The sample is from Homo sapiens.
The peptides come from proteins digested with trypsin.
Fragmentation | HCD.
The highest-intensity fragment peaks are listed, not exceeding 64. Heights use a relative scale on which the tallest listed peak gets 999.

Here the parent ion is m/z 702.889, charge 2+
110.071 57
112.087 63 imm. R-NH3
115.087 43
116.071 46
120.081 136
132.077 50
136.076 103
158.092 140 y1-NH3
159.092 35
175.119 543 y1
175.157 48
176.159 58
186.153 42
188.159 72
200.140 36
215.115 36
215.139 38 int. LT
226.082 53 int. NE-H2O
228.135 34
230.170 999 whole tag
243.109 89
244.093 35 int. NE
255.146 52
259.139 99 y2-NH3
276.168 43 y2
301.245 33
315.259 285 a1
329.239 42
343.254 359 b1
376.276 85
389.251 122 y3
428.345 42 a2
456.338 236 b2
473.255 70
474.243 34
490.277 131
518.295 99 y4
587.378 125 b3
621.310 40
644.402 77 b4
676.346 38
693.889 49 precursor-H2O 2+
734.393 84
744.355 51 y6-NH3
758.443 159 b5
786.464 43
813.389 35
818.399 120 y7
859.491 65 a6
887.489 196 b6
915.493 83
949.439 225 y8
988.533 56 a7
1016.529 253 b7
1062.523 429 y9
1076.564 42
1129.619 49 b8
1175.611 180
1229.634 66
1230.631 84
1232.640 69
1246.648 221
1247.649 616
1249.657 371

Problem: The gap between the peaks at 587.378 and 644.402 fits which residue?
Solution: The residue mass of glycine (G) is 57.021, which matches the gap of 57.024.

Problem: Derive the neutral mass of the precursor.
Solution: 1403.763 Da [(m/z − 1.00728) × 2].

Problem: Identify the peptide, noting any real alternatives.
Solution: [TMT6plex]-ILMGNEELTR - 99%